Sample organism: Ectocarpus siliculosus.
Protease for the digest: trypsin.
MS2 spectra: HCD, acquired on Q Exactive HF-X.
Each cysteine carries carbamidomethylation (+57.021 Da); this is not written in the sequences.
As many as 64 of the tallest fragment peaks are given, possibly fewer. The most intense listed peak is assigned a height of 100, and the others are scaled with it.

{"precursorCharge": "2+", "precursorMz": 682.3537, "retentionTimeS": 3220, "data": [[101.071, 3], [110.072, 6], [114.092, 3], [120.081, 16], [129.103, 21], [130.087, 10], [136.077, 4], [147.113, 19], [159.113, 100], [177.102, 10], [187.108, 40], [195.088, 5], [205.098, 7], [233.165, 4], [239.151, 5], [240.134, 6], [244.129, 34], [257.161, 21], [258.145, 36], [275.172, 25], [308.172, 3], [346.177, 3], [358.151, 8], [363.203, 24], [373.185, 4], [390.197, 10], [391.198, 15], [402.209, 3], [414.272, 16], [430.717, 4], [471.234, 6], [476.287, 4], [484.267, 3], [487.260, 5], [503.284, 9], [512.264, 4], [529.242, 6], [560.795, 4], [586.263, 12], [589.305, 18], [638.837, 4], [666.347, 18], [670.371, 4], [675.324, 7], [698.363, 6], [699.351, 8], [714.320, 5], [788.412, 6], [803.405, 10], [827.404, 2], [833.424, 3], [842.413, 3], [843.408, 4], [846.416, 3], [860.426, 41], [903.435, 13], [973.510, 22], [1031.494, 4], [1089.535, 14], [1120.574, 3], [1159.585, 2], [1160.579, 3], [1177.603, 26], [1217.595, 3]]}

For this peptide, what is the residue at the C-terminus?
Lysine (K)

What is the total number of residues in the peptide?
Residue count: 12.

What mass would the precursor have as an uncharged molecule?
Taking the proton mass 1.00728 off the m/z and then multiplying by 2 gives 1362.693 Da.

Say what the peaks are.
147.113 [y1] | 275.172 [y2] | 390.197 [y3] | 503.284 [y4] | 666.347 [y5] | 803.405 [y6] | 402.209 [y6^2] | 860.426 [y7] | 430.717 [y7^2] | 973.510 [y8] | 487.260 [y8^2] | 1120.574 [y9] | 560.795 [y9^2] | 1177.603 [y10] | 589.305 [y10^2] | 638.837 [y11^2] | 187.108 [b2] | 244.129 [b3] | 391.198 [b4] | 698.363 [b7] | 1089.535 [b10] | 1217.595 [b11] | 129.103 [y1-18] | 130.087 [y1-17] | 257.161 [y2-18] | 258.145 [y2-17] | 842.413 [y7-18] | 1159.585 [y10-18] | 1160.579 [y10-17] | 373.185 [b4-18] | 843.408 [b8-18] | 159.113 [a2] | 363.203 [a4] | 670.371 [a7] | 177.102 [internal GF-28] | 195.088 [internal GH] | 205.098 [internal GF] | 308.172 [internal IGH] | 358.151 [internal GHY] | 471.234 [internal IGHY] | 529.242 [internal HYLD] | 101.071 [imm Q] | 110.072 [imm H] | 120.081 [imm F] | 136.077 [imm Y]

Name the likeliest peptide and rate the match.
* SVGFIGHYLDQK (prob. 99%)

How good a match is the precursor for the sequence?
Using the theoretical m/z of 682.3539, one obtains an error of -0.3 ppm.

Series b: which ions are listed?
b2, b3, b4, b7, b10 and b11.